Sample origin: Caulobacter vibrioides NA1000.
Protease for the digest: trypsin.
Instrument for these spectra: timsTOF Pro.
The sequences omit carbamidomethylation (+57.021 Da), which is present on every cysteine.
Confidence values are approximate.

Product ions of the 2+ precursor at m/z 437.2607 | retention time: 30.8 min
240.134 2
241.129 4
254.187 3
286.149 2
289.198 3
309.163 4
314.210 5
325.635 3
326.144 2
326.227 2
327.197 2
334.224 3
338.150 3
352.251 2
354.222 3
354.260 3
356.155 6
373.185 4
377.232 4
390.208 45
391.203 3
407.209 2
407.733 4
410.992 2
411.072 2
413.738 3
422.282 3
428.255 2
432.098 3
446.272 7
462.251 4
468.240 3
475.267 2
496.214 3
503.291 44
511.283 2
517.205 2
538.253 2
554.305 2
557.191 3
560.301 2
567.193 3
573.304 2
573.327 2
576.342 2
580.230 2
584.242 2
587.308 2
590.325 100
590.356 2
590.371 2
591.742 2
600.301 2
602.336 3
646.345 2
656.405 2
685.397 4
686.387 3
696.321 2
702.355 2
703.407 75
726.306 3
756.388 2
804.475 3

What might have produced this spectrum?
GLLSISQR
Match probability: 99%

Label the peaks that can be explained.
286.15  y(2)-17
314.21  int(LLS)
373.19  y(3)-17
390.21  y(3)
428.26  precursor-18(2+)
503.29  y(4)
573.30  y(5)-17
590.33  y(5)
685.40  y(6)-18
686.39  y(6)-17
703.41  y(6)

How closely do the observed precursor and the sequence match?
Taking 437.2613 as the calculated m/z, the error equals -1.3 ppm.

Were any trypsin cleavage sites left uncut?
Missed sites: 0.